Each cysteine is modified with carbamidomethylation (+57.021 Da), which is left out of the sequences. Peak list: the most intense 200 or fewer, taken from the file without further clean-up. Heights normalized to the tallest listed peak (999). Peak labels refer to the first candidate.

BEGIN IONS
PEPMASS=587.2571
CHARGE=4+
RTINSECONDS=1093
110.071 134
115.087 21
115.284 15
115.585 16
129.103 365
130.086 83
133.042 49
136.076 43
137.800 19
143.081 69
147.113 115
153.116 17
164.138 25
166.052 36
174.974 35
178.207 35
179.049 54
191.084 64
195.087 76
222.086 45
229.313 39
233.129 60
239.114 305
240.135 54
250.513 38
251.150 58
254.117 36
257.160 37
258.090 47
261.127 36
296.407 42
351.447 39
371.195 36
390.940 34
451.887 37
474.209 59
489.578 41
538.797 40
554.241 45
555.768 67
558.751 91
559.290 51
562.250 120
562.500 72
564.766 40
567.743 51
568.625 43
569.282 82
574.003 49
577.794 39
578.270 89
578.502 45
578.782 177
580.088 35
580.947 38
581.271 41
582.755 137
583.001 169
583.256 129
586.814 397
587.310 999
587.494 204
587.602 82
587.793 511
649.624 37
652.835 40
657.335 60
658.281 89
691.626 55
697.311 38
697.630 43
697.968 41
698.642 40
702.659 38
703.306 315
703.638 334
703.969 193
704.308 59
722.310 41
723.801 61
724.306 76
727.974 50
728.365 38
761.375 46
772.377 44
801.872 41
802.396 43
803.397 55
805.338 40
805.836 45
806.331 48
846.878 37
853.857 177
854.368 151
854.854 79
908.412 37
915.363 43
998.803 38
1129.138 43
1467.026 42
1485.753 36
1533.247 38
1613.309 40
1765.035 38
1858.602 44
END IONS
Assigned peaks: 110.071 Imm-H, 129.103 y1-H2O, 130.086 y1-NH3, 133.042 Imm-C(cam), 136.076 Imm-Y, 147.113 y1, 239.114 b2, 257.160 y2-H2O, 578.270 y10^2, 582.755 parent-H2O^4, 583.001 parent-NH3^4, 583.256 parent-NH3^4+i, 658.281 y11^2, 703.306 y18^3, 703.638 y18^3+i, 703.969 y18^3+2i, 704.308 y18^3+3i, 723.801 y12^2, 724.306 y12^2+i, 805.338 y13^2, 805.836 y13^2+i, 806.331 y13^2+2i, 853.857 y14^2
Putative IDs:
- THSGEKPYMCSECGRGFSQK (probable, 90%)
Monoisotopic mass: 2344.9987 Da
Observed mass: 2344.999 Da

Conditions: Fragmentation | HCD. Origin: chemical peptide synthesis.